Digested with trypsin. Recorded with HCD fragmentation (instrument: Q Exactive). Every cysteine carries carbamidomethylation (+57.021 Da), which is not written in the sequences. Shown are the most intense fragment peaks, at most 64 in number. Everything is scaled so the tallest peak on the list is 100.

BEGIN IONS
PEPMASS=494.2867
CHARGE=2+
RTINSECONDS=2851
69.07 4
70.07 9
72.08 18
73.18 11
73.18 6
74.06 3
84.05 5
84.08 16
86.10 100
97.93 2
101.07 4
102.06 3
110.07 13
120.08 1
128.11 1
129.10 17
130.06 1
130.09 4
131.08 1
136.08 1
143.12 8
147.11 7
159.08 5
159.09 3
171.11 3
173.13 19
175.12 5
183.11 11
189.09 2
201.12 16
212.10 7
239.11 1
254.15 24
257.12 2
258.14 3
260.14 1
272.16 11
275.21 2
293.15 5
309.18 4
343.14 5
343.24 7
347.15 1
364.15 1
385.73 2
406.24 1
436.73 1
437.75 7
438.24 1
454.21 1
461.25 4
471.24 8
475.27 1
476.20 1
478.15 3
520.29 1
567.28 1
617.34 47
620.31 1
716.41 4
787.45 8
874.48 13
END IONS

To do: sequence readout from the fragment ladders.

A neutral mass of 986.559 Da follows from the precursor at m/z 494.2867 with charge 2+.

Series: y; read from: C-terminus; start: water plus a proton (19.018):
y1 147.11: +128.09 = K
y2 275.21: +128.10 = K
y3 406.24: +131.03 = M
y4 520.29: +114.05 = N
y5 617.34: +97.05 = P
y6 716.41: +99.07 = V
y7 787.45: +71.04 = A
y8 874.48: +87.03 = S
End of the y ladder to MH+: 113.09 = L/I

b ladder as read from the N-terminus, with a proton (1.007) as the base:
b2 201.12: +200.11 = a gap consistent with L/I + S, or T + V
b3 272.16: +71.04 = A

Sequence matched: ISAVPNMKK (theoretical mass 986.558 Da). The mass differences alone cannot distinguish L from I.

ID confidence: confident, 99%
Peak identities:
imm. L/I	86.10
y5+	617.34
b3-H2O+	254.15
a2+	173.13
imm. V	72.08
y1-H2O+	129.10
b2+	201.12
imm. K-NH3	84.08
y8+	874.48
b3+	272.16
b2-H2O+	183.11
imm. P	70.07
y7+	787.45
internal-PNMK	471.24
internal-AV-CO	143.12
internal-PN	212.10
y8++	437.75
y1+	147.11
internal-SA	159.08
internal-PNM	343.14
y1-NH3+	130.09
y6+	716.41
y5++	309.18
internal-SAV	258.14
internal-AV	171.11
y2+	275.21
internal-SA-CO	131.08
internal-MK	260.14
y3+	406.24
y4+	520.29